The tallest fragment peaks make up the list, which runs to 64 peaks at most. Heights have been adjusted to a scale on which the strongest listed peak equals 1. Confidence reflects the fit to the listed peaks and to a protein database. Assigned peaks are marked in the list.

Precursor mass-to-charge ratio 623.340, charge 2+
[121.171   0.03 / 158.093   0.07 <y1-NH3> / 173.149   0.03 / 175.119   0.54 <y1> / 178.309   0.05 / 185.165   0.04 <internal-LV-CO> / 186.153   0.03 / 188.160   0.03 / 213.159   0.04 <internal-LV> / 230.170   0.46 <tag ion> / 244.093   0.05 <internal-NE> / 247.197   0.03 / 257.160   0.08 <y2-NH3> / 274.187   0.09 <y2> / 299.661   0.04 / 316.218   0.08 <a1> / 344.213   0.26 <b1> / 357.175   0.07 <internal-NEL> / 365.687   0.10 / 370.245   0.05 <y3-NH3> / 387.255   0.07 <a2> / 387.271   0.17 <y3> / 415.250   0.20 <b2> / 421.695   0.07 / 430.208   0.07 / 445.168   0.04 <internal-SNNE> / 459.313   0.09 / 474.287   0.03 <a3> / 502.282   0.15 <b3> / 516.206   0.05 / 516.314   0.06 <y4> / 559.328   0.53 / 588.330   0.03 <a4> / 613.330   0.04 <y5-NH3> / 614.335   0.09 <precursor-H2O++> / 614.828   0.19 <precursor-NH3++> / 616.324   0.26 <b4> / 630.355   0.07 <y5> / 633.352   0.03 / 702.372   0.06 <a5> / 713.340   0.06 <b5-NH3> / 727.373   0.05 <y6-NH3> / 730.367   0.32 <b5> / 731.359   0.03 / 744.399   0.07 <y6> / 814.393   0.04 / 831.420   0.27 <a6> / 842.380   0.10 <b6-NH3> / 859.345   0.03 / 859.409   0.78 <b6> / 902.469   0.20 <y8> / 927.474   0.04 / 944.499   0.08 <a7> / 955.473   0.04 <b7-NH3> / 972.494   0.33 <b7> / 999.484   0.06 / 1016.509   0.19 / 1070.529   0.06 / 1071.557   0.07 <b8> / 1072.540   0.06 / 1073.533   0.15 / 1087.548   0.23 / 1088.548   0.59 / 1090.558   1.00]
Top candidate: (tmt)-NASNNELVR
Posterior probability: 99%
Modified residues: a TMT 6/10/11-plex tag on the N-terminus
Formula: C48[13C]4H89N16[15N]O18
Explained intensity: 61%
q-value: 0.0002
Protein match: Small ribosomal subunit protein eS8 (Rps8, P62242)
Protein's organism: Mus musculus
Measured neutral mass: 1244.665 Da
Specificity: one end was not made by the enzyme

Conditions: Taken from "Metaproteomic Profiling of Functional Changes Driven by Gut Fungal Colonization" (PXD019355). The specimen is from Mus musculus. Sample details: material: jejunal tissue. Digested with trypsin. The spectra come from Orbitrap Fusion Lumos, and fragmentation was by HCD.